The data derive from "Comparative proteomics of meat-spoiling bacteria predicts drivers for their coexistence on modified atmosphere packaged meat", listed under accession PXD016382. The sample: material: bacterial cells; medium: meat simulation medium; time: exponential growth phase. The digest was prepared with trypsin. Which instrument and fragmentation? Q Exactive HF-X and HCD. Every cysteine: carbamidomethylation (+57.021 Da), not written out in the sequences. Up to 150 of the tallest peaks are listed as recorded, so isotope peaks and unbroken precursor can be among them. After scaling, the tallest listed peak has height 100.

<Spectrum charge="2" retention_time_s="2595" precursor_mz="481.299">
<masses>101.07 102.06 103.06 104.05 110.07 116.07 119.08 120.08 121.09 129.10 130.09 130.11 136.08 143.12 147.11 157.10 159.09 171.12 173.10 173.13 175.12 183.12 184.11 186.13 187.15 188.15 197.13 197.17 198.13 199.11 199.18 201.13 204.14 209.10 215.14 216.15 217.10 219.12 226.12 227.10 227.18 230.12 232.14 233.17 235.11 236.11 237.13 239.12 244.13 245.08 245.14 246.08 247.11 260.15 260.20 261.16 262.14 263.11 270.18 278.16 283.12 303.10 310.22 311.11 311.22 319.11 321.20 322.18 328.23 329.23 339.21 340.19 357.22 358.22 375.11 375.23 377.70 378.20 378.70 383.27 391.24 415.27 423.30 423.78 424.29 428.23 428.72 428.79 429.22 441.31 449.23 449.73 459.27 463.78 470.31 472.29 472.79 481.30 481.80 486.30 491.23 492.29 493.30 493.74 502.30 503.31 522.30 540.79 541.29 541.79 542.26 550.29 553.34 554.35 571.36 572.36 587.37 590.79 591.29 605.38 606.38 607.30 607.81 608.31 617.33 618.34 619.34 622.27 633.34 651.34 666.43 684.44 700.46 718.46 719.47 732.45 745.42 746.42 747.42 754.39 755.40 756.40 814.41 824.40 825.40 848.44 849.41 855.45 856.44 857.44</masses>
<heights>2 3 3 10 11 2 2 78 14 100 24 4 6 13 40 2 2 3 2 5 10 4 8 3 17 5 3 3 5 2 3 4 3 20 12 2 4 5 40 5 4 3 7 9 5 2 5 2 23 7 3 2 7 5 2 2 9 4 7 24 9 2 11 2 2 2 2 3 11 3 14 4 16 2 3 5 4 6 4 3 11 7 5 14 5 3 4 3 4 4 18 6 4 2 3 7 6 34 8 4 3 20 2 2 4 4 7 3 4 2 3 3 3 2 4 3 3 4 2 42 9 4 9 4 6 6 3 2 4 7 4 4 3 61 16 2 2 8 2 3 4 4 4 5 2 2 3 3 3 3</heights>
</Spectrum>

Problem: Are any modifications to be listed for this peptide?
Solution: No, none to report.

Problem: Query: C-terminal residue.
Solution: It is lysine (K).

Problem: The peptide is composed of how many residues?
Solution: 8 residues in total.

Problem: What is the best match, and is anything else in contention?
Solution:
1. DKLLTLMK	99%

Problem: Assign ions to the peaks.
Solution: 104.05 immonium M | 129.10 y1-18 | 130.09 y1-17 | 130.11 y1-18 M+1 | 147.11 y1 | 226.12 b2-18 | 227.10 b2-17 | 244.13 b2 | 245.14 b2 M+1 | 260.15 y2-18 | 278.16 y2 | 310.22 LLT-18 internal | 328.23 LLT internal | 329.23 a3 | 339.21 b3-18 | 340.19 b3-17 | 357.22 b3 | 358.22 b3 M+1 | 391.24 y3 | 415.27 y7-17^2 | 423.78 y7^2 | 424.29 y7^2 M+1 | 441.31 LLTL internal | 459.27 LTLM internal | 472.29 precursor-18^2 | 472.79 precursor-17^2 | 481.30 precursor^2 | 481.80 precursor^2 M+1 | 492.29 y4 | 493.30 y4 M+1 | 553.34 b5-18 | 554.35 b5-18 M+1 | 571.36 b5 | 572.36 b5 M+1 | 587.37 y5-18 | 605.38 y5 | 606.38 y5 M+1 | 666.43 b6-18 | 684.44 b6 | 700.46 y6-18 | 718.46 y6 | 719.47 y6 M+1
Likely co-fragmented peptide: M(+15.99)YEFLDK (2+, m/z 481.23): 262.14 y2 | 311.11 b2 | 375.23 y3 | 522.30 y4 | 651.34 y5 | 814.41 y6